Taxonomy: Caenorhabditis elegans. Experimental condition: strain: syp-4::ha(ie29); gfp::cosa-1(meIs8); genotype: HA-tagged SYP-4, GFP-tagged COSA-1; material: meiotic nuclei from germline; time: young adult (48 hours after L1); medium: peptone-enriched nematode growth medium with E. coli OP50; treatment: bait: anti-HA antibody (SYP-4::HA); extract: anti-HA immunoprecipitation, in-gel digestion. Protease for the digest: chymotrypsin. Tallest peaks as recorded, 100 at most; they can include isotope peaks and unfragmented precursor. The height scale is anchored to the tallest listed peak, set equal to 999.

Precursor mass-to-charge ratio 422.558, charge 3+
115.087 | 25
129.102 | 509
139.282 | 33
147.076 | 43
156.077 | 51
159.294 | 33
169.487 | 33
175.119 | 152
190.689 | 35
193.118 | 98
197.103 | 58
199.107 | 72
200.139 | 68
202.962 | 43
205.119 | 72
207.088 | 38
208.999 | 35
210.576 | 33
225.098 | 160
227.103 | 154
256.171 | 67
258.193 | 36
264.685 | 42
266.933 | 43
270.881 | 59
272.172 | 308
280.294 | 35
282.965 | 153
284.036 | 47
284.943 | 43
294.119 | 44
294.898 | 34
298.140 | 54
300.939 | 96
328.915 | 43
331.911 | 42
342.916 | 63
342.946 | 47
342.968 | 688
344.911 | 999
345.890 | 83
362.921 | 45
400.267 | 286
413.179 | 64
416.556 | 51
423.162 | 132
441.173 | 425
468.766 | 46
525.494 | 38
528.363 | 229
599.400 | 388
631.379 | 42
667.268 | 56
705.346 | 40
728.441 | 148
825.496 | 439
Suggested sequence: HSSEPEAKKPR
Confidence: firm, 99%
Elemental formula: C53H88N18O18
Calculated mass: 1264.6524 Da
Matched intensity: 46%
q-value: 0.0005
Neutral mass: 1264.652 Da
Cleavage: one end was not made by the enzyme
Order not fixed by the main ion series: H1-S2, S3-E4
Matched peaks:
ion	m/z
y1	175.119
y2	272.172
y3	400.267
y4	528.363
y4^2+	264.685
y5	599.400
y6	728.441
y7	825.496
b2	225.098
b4	441.173
b6	667.268
y4-17^2+	256.171
y8-18^2+	468.766
b2-18	207.088
b3-18	294.119
a2	197.103
a4	413.179
precursor-18^3+	416.556
int. EP-28	199.107
int. AK	200.139
int. EP	227.103
int. PEA	298.140